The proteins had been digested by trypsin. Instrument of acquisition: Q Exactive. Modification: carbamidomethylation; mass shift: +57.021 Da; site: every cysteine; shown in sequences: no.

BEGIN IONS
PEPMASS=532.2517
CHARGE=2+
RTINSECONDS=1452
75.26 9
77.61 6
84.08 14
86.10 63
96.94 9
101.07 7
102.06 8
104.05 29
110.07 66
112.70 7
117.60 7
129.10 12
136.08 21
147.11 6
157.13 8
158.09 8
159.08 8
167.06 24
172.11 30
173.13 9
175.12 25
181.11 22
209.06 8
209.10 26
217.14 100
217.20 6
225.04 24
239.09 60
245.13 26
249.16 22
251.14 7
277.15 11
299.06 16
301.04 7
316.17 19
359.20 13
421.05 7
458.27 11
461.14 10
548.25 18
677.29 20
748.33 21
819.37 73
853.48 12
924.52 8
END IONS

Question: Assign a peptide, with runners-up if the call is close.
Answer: MLAAECGGVR (confidence 0.99)

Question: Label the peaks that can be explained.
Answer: {"y1 +R": 175.12, "y5": 548.25, "y6 +E": 677.29, "y7 +A": 748.33, "y8 +A": 819.37, "b2 +ML": 245.13, "b3 +A": 316.17, "y1-NH3": 158.09, "a2": 217.14, "imm. L/I": 86.10, "imm. E": 102.06, "imm. M": 104.05}